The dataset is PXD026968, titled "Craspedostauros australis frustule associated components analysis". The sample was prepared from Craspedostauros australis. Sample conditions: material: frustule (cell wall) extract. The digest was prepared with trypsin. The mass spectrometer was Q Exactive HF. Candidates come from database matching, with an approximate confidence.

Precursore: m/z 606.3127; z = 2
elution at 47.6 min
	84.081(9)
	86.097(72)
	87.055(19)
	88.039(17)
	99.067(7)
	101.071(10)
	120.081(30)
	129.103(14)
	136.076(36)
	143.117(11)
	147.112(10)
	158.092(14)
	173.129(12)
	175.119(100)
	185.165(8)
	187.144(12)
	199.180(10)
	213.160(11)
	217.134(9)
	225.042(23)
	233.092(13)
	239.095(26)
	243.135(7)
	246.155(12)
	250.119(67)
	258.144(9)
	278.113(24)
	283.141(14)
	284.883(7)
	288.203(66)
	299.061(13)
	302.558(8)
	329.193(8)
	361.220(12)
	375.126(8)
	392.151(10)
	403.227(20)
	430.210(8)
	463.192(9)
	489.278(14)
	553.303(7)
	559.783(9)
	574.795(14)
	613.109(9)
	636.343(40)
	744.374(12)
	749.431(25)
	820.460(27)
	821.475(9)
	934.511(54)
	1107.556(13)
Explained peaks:
- imm. L/I, 86.10
- a1, 87.06
- imm. Q, 101.07
- imm. F, 120.08
- imm. Y, 136.08
- y1-17, 158.09
- y1, 175.12
- a2, 250.12
- b2, 278.11
- y3, 361.22
- b3-17, 375.13
- b3, 392.15
- b4, 463.19
- y4, 489.28
- y5, 636.34
- y6, 749.43
- y7, 820.46
- y8, 934.51
Interpretation: NYNALFQSVR (99%)
Modified residues: none
Chemical formula: C54H82N16O16
Monoisotopic mass: 1210.6095 Da
Precursor mass error: +1.1 ppm
Backbone bonds with an ion: 7 of 9
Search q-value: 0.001
Stretches of unproven order: N1-Y2, S8-V9